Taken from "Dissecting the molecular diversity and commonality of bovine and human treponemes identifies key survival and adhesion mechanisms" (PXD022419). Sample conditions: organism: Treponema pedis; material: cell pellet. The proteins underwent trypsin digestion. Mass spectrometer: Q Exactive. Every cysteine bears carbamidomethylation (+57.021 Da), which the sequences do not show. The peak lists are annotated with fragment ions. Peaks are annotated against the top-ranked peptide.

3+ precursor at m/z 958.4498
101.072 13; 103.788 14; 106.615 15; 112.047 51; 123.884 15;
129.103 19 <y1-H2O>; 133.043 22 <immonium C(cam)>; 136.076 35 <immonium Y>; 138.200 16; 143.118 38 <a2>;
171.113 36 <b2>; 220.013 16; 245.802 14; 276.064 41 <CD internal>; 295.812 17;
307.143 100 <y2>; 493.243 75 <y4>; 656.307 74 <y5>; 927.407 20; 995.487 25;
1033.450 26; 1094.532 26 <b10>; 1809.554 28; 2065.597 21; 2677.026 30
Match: AVIVNHCSNVTGSICDLDYVYSVCK
Probability: 0.90
Modifications: only the fixed ones
Molecular formula: C122H193N33O41S3
Calculated mass: 2872.3194 Da
Bonds covered: 5 of 24
Protein: cysteine desulfurase (TPE_1192, S5ZM70)
Residues: 142-166
Observed mass: 2872.328 Da